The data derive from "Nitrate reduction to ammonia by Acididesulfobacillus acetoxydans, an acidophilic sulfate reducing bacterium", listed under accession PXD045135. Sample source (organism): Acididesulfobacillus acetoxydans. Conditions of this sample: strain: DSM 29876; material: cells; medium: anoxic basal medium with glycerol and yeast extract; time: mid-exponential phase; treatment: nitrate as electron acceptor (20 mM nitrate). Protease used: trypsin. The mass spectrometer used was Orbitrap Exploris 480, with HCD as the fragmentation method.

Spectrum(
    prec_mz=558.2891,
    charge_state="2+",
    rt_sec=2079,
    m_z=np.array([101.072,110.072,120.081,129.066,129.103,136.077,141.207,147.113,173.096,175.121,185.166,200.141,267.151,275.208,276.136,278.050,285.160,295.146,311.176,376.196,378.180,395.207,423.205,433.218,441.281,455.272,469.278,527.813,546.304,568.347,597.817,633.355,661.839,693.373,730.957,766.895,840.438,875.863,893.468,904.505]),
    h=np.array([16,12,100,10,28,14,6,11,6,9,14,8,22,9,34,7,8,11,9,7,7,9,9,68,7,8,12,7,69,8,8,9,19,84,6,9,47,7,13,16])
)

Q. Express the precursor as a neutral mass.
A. The neutral mass is 1114.564 Da, from (m/z − 1.00728) × 2.

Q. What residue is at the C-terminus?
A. Arginine, R.

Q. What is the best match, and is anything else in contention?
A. GAFFFLGGGSR, confident

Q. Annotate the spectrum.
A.
- a2, 101.072
- imm F, 120.081
- b2, 129.066
- y1, 175.121
- int FF-CO, 267.151
- b3, 276.136
- int LGGG, 285.160
- int FF, 295.146
- y4, 376.196
- a4, 395.207
- b4, 423.205
- y5, 433.218
- y6, 546.304
- y7, 693.373
- y8, 840.438

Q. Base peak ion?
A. The peak at m/z 120.081 belongs to imm F, i.e. the immonium ion of phenylalanine.